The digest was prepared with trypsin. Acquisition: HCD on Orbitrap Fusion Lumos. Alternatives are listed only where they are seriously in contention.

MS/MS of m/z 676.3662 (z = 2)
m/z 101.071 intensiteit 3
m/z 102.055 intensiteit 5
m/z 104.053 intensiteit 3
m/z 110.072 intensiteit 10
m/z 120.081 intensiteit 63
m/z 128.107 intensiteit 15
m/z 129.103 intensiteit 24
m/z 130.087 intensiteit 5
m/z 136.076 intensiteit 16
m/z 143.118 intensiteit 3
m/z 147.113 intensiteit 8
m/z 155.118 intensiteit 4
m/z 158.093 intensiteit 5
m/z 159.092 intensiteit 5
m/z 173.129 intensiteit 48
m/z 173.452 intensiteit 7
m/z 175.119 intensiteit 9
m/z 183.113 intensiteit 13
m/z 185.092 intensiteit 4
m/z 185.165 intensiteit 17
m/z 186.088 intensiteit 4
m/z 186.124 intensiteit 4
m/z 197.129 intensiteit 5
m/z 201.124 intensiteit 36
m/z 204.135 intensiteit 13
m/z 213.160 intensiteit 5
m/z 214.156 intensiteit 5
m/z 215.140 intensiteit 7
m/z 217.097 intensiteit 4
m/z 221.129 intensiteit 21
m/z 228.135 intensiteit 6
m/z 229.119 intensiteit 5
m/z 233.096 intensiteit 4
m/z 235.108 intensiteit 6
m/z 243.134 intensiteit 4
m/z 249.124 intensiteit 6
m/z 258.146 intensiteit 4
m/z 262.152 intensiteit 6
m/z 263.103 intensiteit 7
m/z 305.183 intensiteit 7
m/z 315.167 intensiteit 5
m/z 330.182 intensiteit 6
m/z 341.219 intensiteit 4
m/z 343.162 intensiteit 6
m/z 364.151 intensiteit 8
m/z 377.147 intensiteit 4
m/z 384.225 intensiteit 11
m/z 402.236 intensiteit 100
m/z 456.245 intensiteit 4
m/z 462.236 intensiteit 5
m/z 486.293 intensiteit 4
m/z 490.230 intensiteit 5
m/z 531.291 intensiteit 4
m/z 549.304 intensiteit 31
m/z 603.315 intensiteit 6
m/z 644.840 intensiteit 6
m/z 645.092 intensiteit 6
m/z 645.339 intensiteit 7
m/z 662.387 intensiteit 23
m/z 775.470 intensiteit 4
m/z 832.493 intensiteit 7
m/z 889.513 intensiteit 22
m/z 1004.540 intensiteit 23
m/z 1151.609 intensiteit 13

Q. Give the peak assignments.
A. y1 +K = 147.11 | y2 +G = 204.14 | y3 +T = 305.18 | y4 +P = 402.24 | y5 +F = 549.30 | y6 +L = 662.39 | y7 +I = 775.47 | y8 +G = 832.49 | y9 +G = 889.51 | y10 +D = 1004.54 | y11 +F = 1151.61 | b2 +VT = 201.12 | y1-H2O = 129.10 | y1-NH3 = 130.09 | y2-H2O = 186.12 | y4-H2O = 384.23 | y5-H2O = 531.29 | b2-H2O = 183.11 | b3-H2O = 330.18 | a2 = 173.13 | TF-CO internal = 221.13 | GGI internal = 228.14 | FD-CO internal = 235.11 | TF internal = 249.12 | FD internal = 263.10 | GGIL internal = 341.22 | DGGI internal = 343.16 | TFD internal = 364.15 | FDGG internal = 377.15 | immonium F = 120.08

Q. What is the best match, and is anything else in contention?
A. {"VTFDGGILFPTGK": "99%"}